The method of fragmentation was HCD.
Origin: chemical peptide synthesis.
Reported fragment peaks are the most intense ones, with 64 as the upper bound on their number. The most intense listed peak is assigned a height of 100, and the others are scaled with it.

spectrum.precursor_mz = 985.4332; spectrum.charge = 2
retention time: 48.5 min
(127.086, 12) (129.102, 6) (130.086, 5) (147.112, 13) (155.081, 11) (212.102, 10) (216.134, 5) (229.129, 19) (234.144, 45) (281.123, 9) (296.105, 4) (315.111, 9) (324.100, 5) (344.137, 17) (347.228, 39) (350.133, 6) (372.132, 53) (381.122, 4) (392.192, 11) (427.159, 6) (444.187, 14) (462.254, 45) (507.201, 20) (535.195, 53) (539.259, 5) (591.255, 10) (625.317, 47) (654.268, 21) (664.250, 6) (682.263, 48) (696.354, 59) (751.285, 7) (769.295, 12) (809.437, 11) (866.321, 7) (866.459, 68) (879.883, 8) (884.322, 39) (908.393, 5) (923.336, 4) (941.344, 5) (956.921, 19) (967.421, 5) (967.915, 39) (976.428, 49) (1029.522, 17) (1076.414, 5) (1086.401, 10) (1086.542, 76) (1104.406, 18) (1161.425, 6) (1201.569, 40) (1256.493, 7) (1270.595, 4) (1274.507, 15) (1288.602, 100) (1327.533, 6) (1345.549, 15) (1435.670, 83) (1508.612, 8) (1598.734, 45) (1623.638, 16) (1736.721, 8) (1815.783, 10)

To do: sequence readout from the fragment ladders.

Taking the precursor at m/z 985.4332 with its charge of 2+, we get a neutral mass of 1968.852 Da.

y ions, from the C-terminus, starting at water plus a proton (19.018):
y1 147.112: +128.094 = K
y2 234.144: +87.032 = S
y3 347.228: +113.084 = L/I
y4 462.254: +115.026 = D
y5 625.317: +163.063 = Y
y6 696.354: +71.037 = A
y7 809.437: +113.083 = L/I
y8 866.459: +57.022 = G
y9 1029.522: +163.063 = Y
y10 1086.542: +57.020 = G
y11 1201.569: +115.027 = D
y12 1288.602: +87.033 = S
y13 1435.670: +147.068 = F
y14 1598.734: +163.064 = Y
y16 1815.783: +217.049 = a gap consistent with C(+57.02) + G
From the last y ion to the intact peptide (MH+): 154.08 = a gap consistent with G + P

Start at 1.007 (a proton) and follow the b series from the N-terminus:
b2 155.081: +154.074 = a gap consistent with G + P
b3 212.102: +57.021 = G
b4 372.132: +160.030 = C(+57.02)
b5 535.195: +163.063 = Y
b6 682.263: +147.068 = F
b7 769.295: +87.032 = S
b8 884.322: +115.027 = D
b9 941.344: +57.022 = G
b10 1104.406: +163.062 = Y
b11 1161.425: +57.019 = G
b12 1274.507: +113.082 = L/I
b13 1345.549: +71.042 = A
b14 1508.612: +163.063 = Y
b15 1623.638: +115.026 = D
b16 1736.721: +113.083 = L/I
Whole peptide (MH+, less water) minus the last b ion: 215.13 = a gap consistent with K + S

Reading, N- to C-terminus: [154.074]GC(cam)YFSDGYGLAYDLSK (unresolved stretches are given as masses). L stands for leucine or isoleucine, which have the same mass.

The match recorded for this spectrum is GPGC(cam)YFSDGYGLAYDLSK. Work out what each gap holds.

- GP: calculated 154.074, observed 154.074
Calculated mass 1968.856 Da; observed 1968.852 Da.

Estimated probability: 99%
Marked peaks: {"y12+": 1288.60, "y13+": 1435.67, "y10+": 1086.54, "y8+": 866.46, "y6+": 696.35, "b4+": 372.13, "b5+": 535.20, "prec-H2O++": 976.43, "b6+": 682.26, "y5+": 625.32, "y4+": 462.25, "y2+": 234.14, "y14+": 1598.73, "y11+": 1201.57, "b8+": 884.32, "y3+": 347.23, "a6+": 654.27, "a5+": 507.20, "y17++": 956.92, "b10+": 1104.41, "y9+": 1029.52, "a4+": 344.14, "b15+": 1623.64, "b13+": 1345.55, "b12+": 1274.51, "y1+": 147.11, "b7+": 769.30, "a2+": 127.09, "y7+": 809.44, "b2+": 155.08, "y16+": 1815.78, "b10-H2O+": 1086.40, "b3+": 212.10, "internal PGC(cam)": 315.11, "b14+": 1508.61, "b16+": 1736.72, "y15++": 879.88, "b7-H2O+": 751.29, "b12-H2O+": 1256.49, "y1-H2O+": 129.10, "b6-H2O+": 664.25, "b13-H2O+": 1327.53, "b11+": 1161.43, "internal FSD": 350.13, "b9+": 941.34, "internal C(cam)Y": 324.10, "y2-H2O+": 216.13, "y1-NH3+": 130.09, "y16++": 908.39, "a10+": 1076.41, "b9-H2O+": 923.34, "internal GC(cam)Y": 381.12, "y12-H2O+": 1270.60, "internal C(cam)Y-CO": 296.11}